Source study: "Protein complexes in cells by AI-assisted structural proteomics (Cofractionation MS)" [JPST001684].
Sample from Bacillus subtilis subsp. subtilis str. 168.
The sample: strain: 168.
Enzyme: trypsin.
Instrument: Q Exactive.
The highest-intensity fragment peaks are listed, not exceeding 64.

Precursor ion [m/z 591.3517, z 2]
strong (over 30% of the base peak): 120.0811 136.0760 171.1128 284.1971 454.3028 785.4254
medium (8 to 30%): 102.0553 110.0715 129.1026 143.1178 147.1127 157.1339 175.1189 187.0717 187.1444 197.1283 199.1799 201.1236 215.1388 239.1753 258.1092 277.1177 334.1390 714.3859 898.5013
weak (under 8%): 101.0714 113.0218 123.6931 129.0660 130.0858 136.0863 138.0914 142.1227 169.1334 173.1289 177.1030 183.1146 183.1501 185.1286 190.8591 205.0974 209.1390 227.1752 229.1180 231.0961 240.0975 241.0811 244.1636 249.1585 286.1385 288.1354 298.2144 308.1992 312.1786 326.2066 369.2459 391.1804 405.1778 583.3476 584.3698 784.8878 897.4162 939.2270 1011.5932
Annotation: 102.06 immonium E | 129.10 y1-H2O | 130.09 y1-NH3 | 143.12 a2 | 147.11 y1 | 171.11 b2 | 284.20 b3 | 298.21 internal-ALL | 308.20 internal-PPI | 454.30 y4 | 583.35 y5 | 714.39 y6 | 785.43 y7 | 898.50 y8 | 1011.59 y9
Candidate: VALLAMEPPIK (prob. 99%)
Elemental formula: C55H96N12O14S | Monoisotopic mass: 1180.6890 Da | Intensity explained: 43% | Precursor neutral mass: 1180.689 Da